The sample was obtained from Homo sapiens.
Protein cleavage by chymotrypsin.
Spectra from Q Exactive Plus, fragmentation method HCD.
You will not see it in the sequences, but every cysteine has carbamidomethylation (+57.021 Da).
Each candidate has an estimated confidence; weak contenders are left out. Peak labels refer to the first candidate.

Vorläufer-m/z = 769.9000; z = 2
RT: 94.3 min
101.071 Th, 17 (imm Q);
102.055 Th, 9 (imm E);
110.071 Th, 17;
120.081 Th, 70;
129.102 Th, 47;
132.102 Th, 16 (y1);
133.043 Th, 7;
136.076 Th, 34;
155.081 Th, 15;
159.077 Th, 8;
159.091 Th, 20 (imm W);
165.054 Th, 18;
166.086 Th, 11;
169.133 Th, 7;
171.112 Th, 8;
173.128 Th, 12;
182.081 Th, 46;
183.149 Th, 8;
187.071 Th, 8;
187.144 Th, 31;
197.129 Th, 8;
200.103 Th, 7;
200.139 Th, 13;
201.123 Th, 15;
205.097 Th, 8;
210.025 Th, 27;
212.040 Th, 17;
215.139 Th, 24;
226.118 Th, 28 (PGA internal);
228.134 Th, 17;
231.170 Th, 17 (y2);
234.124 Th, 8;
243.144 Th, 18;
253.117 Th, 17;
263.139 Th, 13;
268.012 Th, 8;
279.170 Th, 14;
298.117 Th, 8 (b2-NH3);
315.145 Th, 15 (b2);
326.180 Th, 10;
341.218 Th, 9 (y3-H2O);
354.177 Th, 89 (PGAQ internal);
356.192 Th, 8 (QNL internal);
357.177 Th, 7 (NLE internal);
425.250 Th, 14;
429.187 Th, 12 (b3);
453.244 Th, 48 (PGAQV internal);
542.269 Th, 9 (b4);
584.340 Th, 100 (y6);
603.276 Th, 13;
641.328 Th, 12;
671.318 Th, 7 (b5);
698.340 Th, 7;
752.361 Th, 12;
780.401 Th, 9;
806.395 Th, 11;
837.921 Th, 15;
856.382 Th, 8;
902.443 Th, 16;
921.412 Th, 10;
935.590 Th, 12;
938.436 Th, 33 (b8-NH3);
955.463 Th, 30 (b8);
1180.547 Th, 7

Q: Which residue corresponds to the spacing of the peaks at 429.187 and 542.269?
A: The observed gap, 113.082, agrees with the residue mass of leucine or isoleucine (L/I), 113.084.

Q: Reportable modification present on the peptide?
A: No, none to report.

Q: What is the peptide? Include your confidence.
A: WQNLEANVPGAQVL (prob. 0.99)

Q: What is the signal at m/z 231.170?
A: Ion: y2. m/z: 231.170. Corresponds to the last 2 residues (VL), charge 1+.

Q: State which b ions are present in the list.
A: b2, b3, b4, b5 and b8.